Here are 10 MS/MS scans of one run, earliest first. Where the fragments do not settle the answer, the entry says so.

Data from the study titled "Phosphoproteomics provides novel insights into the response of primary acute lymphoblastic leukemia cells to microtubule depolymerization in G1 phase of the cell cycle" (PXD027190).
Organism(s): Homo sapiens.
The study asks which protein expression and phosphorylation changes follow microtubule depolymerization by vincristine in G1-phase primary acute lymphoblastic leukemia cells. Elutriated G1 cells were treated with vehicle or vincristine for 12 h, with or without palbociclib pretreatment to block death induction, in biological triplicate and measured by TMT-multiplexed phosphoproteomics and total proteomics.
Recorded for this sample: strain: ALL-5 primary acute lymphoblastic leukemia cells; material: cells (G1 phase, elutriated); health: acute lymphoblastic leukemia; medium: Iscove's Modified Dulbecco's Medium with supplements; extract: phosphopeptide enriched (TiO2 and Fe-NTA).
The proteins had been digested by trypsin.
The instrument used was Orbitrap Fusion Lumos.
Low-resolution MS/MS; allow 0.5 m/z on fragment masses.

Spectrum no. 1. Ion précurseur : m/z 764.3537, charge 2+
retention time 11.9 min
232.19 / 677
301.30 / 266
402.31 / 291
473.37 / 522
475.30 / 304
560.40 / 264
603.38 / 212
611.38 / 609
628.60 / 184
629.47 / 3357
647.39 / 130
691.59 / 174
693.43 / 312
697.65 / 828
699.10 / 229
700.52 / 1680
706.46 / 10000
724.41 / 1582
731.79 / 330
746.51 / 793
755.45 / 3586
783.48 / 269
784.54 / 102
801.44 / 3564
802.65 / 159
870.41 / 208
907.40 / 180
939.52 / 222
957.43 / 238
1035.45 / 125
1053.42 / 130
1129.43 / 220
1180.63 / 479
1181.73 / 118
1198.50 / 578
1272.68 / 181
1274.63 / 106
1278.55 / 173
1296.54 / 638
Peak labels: 232.19 y2, 475.30 y4, 603.38 y5, 801.44 y7, 301.30 b1, 402.31 b2, 473.37 b3, 560.40 b4, 1296.54 b10, 783.48 y7-H2O, 870.41 y8-H3PO4, 957.43 y9-H3PO4, 629.47 b5-H3PO4, 1198.50 b10-H3PO4, 755.45 p-H2O^2+, 784.54 y7-H2O isotope
What it could be: {"(+229.16)-ATASS(+79.97)PTQQDGR": "95%"}
Mods: a TMT 6/10/11-plex tag on the N-terminus and phosphorylation on S5
Elemental formula: C55[13C]4H100N18[15N]O26P
Theoretical neutral mass: 1526.6929 Da

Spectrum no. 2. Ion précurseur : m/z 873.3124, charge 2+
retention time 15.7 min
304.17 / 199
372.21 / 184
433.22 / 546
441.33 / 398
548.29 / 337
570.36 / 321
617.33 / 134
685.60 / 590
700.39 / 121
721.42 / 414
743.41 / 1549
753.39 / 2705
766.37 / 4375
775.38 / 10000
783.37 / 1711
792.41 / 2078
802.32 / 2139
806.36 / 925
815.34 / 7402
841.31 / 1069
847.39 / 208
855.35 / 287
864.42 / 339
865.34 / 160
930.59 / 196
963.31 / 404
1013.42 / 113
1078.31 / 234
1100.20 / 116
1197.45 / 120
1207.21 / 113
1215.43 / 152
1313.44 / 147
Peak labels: 304.17 y2, 433.22 y3, 548.29 y4, 963.31 y7, 1078.31 y8, 372.21 b2, 783.37 b5, 1313.44 b9, 617.33 y5-H3PO4, 865.34 y7-H3PO4, 441.33 b3-H3PO4, 570.36 b4-H3PO4, 1013.42 b7-H2O, 1215.43 b9-H3PO4, 864.42 p-H2O^2+
What it could be: {"(+229.16)-AAS(+79.97)EDM(+15.99)TS(+79.97)DEER": "60%", "(+229.16)-AAS(+79.97)EDM(+15.99)T(+79.97)SDEER": "25%"}

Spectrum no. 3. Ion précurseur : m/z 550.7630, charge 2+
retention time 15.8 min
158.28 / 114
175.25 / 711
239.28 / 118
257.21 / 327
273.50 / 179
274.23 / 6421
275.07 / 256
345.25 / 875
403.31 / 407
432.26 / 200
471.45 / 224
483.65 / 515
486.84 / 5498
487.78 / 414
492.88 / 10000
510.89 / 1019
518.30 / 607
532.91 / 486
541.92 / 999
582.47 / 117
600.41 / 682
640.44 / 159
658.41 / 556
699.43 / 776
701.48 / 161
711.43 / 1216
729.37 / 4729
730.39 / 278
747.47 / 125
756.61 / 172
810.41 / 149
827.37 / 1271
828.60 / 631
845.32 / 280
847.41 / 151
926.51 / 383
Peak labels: 175.25 y1, 274.23 y2, 403.31 y3, 345.25 b1, 432.26 b2, 827.37 b5, 926.51 b6, 257.21 y2-NH3, 658.41 y6-H3PO4, 600.41 b4-H3PO4, 729.37 b5-H3PO4, 541.92 p-H2O^2+, 730.39 b5-H3PO4 isotope
What it could be: {"(+229.16)-DSS(+79.97)VEVR": "90%", "(+229.16)-DS(+79.97)SVEVR": "5%"}
Mods: a TMT 6/10/11-plex tag on the N-terminus and phosphorylation on S3
Elemental formula: C39[13C]4H75N11[15N]O19P
Theoretical neutral mass: 1099.5114 Da

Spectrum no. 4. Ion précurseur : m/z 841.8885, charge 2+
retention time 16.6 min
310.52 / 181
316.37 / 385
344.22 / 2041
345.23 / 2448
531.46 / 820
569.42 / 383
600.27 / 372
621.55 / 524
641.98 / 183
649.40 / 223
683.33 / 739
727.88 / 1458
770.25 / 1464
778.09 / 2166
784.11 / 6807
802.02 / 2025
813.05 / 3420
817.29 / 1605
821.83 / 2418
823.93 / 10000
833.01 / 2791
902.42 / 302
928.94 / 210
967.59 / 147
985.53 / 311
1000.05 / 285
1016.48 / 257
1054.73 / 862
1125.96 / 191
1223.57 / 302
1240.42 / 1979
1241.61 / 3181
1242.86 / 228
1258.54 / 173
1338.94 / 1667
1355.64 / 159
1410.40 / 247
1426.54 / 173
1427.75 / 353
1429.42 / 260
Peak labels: 345.23 y3, 531.46 y5, 344.22 b1, 569.42 b3, 683.33 b4, 770.25 b5, 985.53 b7, 1223.57 b9, 600.27 y6-H3PO4, 902.42 y9-H3PO4, 1016.48 y10-H3PO4, 1241.61 y12-H3PO4, 967.59 b7-H2O, 1054.73 b8-H3PO4, 1240.42 b10-H3PO4, 316.37 a1, 833.01 p-H2O^2+
What it could be: {"(+229.16)-NPQNSSQS(+79.97)ADGLR": "90%"}
Mods: a TMT 6/10/11-plex tag on the N-terminus and phosphorylation on S8
Elemental formula: C61[13C]4H109N21[15N]O28P
Theoretical neutral mass: 1681.7624 Da

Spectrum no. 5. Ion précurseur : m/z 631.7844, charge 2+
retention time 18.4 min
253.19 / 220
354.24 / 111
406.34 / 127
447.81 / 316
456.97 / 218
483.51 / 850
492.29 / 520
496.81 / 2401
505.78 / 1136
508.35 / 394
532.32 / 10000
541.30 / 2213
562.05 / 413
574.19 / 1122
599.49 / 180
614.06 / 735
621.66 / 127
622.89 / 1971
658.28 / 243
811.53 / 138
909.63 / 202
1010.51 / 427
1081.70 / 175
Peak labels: 253.19 y2, 354.24 y3, 909.63 b5, 1010.51 b6, 811.53 b5-H3PO4, 622.89 p-H2O^2+
What it could be: {"(+229.16)-QQQS(+79.97)QTAY": "90%"}
Mods: a TMT 6/10/11-plex tag on the N-terminus and phosphorylation on S4
Elemental formula: C47[13C]4H81N13[15N]O21P
Theoretical neutral mass: 1261.5543 Da

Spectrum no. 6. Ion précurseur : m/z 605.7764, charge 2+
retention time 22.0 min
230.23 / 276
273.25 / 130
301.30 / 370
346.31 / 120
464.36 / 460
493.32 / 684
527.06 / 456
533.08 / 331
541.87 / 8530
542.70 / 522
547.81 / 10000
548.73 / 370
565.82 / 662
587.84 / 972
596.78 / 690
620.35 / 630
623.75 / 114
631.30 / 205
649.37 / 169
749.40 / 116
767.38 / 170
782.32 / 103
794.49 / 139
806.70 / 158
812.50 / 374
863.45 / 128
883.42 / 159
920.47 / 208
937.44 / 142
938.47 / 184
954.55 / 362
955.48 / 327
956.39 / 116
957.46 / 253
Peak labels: 493.32 y5, 301.30 b1, 464.36 b2, 631.30 b3, 649.37 y7-H3PO4, 812.50 y8-H3PO4, 620.35 b4-H3PO4, 767.38 b5-H3PO4, 938.47 b8-H3PO4, 596.78 p-H2O^2+
What it could be: {"(+229.16)-AYS(+79.97)SFGGGR": "80%", "(+229.16)-AYSS(+79.97)FGGGR": "10%"}

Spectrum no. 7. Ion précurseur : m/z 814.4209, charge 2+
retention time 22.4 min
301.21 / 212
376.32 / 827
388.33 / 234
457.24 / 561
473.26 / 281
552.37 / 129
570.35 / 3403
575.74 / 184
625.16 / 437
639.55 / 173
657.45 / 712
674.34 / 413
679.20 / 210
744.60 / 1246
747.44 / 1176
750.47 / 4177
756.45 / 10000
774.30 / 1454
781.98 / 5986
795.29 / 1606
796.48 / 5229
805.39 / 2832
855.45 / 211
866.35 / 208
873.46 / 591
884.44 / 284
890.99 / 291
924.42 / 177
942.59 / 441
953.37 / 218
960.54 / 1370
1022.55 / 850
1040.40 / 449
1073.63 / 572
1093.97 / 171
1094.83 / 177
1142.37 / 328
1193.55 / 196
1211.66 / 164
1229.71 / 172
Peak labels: 376.32 y1, 473.26 y2, 744.60 y5, 1073.63 y8, 301.21 b1, 388.33 b2, 884.44 b6, 552.37 y3-H2O, 855.45 y6-H2O, 942.59 y7-H2O, 1229.71 y10-H3PO4, 457.24 b3-H3PO4, 866.35 b6-H2O, 953.37 b7-H2O, 1040.40 b8-H2O, 570.35 b4-H3PO4 or y3, 960.54 y7 or b8-H3PO4, 805.39 p-H2O^2+
What it could be: {"(+229.16)-ASS(+79.97)LSESSPPK(+229.16)": "75%", "(+229.16)-ASSLS(+79.97)ESSPPK(+229.16)": "15%", "(+229.16)-AS(+79.97)SLSESSPPK(+229.16)": "10%"}

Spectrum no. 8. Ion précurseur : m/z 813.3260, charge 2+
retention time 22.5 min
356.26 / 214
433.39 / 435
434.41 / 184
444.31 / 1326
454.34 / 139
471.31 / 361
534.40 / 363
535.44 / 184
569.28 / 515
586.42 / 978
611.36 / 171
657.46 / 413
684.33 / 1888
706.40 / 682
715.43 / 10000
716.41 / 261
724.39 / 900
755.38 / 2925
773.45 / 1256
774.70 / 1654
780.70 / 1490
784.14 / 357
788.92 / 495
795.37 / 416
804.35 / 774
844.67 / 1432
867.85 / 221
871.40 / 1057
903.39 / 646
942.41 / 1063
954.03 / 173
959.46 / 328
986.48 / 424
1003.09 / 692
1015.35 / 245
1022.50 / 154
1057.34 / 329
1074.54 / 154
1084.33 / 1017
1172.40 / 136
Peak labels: 444.31 y4, 611.36 y5, 871.40 y7, 942.41 y8, 454.34 b2, 569.28 b3, 684.33 b4, 755.38 b5, 1015.35 b7, 773.45 y7-H3PO4, 959.46 y9-H3PO4, 1074.54 y10-H3PO4, 356.26 b2-H3PO4, 471.31 b3-H3PO4, 586.42 b4-H3PO4, 657.46 b5-H3PO4, 1084.33 b8-H3PO4, 804.35 p-H2O^2+
What it could be: {"(+229.16)-GS(+79.97)DDAPYS(+79.97)PTAR": "99%"}
Mods: a TMT 6/10/11-plex tag on the N-terminus, phosphorylation on S2 and phosphorylation on S8
Elemental formula: C59[13C]4H99N16[15N]O29P2
Theoretical neutral mass: 1624.6374 Da

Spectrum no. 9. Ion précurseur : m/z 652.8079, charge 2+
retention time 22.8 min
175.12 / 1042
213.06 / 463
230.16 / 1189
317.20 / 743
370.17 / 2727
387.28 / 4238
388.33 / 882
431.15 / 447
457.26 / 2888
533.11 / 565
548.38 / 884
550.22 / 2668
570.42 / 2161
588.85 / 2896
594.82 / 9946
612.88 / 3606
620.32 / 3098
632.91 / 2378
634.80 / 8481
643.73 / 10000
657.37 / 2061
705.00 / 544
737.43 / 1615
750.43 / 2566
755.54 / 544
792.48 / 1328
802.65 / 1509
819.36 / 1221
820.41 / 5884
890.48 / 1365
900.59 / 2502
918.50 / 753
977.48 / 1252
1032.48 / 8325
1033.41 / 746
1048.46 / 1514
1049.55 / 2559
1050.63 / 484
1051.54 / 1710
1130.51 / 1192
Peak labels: 175.12 y1, 387.28 y3, 550.22 y4, 750.43 y6, 317.20 b1, 755.54 b5, 918.50 b6, 1130.51 b8, 533.11 y4-NH3, 620.32 y5-NH3, 819.36 y7-H3PO4, 890.48 y8-H3PO4, 457.26 b3-H3PO4, 570.42 b4-H3PO4, 657.37 b5-H3PO4, 737.43 b5-H2O, 820.41 b6-H3PO4, 900.59 b6-H2O, 1032.48 b8-H3PO4, 370.17 b2-H2O or y3-NH3, 643.73 p-H2O^2+, 1033.41 b8-H3PO4 isotope
What it could be: {"(+229.16)-SAS(+79.97)LSYPDR": "98%"}
Mods: a TMT 6/10/11-plex tag on the N-terminus and phosphorylation on S3
Elemental formula: C50[13C]4H87N13[15N]O21P
Theoretical neutral mass: 1303.6012 Da

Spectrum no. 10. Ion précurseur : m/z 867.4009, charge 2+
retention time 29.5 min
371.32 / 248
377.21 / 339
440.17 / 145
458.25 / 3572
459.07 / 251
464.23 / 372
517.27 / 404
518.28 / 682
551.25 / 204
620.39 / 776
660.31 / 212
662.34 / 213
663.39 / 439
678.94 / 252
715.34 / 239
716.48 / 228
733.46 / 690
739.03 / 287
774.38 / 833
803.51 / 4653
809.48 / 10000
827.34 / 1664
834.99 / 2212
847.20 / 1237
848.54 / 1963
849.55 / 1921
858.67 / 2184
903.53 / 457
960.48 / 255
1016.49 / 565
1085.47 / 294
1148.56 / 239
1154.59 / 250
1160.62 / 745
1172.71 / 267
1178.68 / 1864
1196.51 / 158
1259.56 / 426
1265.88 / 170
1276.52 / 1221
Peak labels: 371.32 y3, 458.25 y4, 660.31 y6, 774.38 y7, 903.53 y8, 1016.49 y9, 377.21 b1, 464.23 b2, 551.25 b3, 960.48 b6, 1276.52 b9, 440.17 y4-H2O, 1085.47 y10-H3PO4, 620.39 b4-H3PO4, 733.46 b5-H3PO4, 1178.68 b9-H3PO4, 803.51 a5, 858.67 p-H2O^2+, 459.07 y4 isotope
What it could be: {"(+229.16)-FSSS(+79.97)IENSDSPVR": "95%"}
Mods: a TMT 6/10/11-plex tag on the N-terminus and phosphorylation on S4
Elemental formula: C67[13C]4H114N18[15N]O29P
Theoretical neutral mass: 1732.7872 Da